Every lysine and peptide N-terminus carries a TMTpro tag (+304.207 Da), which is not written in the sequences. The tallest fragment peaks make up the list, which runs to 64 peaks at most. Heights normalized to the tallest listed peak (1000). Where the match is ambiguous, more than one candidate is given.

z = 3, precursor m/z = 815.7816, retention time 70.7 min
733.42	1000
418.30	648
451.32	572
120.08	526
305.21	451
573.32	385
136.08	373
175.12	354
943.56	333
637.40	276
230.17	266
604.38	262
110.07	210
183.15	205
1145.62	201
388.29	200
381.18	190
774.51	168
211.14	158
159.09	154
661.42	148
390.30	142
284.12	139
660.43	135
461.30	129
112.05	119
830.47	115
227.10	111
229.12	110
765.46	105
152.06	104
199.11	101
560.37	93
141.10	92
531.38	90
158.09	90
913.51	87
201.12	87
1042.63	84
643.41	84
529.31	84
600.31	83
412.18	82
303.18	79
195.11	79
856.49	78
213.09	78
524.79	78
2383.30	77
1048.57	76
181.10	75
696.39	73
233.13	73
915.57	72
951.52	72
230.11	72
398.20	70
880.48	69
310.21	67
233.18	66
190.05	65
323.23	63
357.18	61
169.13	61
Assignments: y1 (451.32), y2 (637.40), y3 (765.46), y4 (880.48), y5 (951.52), y6 (1048.57), y6²⁺ (524.79), y7 (1145.62), y7²⁺ (573.32), b1 (418.30), b2 (604.38), b3 (733.42), b4 (830.47), b5 (943.56), b6 (1042.63), a1 (390.30), a5 (915.57), internal PL-CO (183.15), internal PP (195.11), internal EP-CO (199.11), internal VE-CO (201.12), internal PL (211.14), internal EP (227.10), internal VE (229.12), internal PAD (284.12), internal PLV (310.21), internal PPAD (381.18), internal PADQ (412.18), imm. W (159.09), intact tag (305.21)
Possible peptides: {"LWEPLVEEPPADQWK": "very high, 99%"}
Modifications: only the fixed ones
Theoretical neutral mass: 2444.3237 Da
Precursor mass error: -0.3 ppm
Backbone bonds with an ion: 13 of 14
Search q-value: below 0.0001
Organism: Homo sapiens
Precursor neutral mass: 2444.323 Da

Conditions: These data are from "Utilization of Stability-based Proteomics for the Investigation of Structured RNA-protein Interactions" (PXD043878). Sample: Homo sapiens. Protease used: trypsin. Fragment spectra were generated by HCD and measured on Orbitrap Exploris 480.